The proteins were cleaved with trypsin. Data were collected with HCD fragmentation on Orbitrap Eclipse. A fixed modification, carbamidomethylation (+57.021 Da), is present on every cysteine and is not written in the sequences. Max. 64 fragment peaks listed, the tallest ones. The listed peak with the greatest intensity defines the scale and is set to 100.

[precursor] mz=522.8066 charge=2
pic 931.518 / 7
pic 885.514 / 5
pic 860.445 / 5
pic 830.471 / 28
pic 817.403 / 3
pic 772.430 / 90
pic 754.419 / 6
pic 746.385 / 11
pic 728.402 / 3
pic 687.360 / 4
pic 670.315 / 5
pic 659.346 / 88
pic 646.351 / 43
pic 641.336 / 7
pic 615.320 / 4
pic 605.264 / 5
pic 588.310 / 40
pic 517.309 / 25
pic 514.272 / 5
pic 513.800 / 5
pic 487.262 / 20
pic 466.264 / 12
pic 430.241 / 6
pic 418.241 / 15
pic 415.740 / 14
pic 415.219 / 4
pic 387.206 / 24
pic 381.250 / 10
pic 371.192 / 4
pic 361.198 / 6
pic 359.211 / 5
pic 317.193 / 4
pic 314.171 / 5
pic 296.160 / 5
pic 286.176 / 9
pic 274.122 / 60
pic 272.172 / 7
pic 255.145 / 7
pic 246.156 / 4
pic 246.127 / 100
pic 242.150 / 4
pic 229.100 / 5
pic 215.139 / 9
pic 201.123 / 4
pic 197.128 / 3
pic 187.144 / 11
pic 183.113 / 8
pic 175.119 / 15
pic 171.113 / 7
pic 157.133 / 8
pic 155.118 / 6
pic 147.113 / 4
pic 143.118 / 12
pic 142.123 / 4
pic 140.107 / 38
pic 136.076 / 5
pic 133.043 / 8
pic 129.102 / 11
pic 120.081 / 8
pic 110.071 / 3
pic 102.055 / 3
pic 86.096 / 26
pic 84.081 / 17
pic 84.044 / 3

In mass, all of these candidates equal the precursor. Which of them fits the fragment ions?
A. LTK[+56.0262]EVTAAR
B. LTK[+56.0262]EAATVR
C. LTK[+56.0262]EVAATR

Answer: A

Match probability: 90%
Fragment matches:
84.044 → imm. E-H2O
86.096 → imm. L/I
102.055 → imm. E
175.119 → y1
187.144 → a2
197.128 → b2-H2O
215.139 → b2
246.156 → y2
317.193 → y3
381.250 → b3-H2O
415.219 → internal TK[+56.0262]E
415.740 → y7^2
418.241 → y4
466.264 → y8^2
513.800 → p-H2O^2
517.309 → y5
646.351 → y6
830.471 → y7
931.518 → y8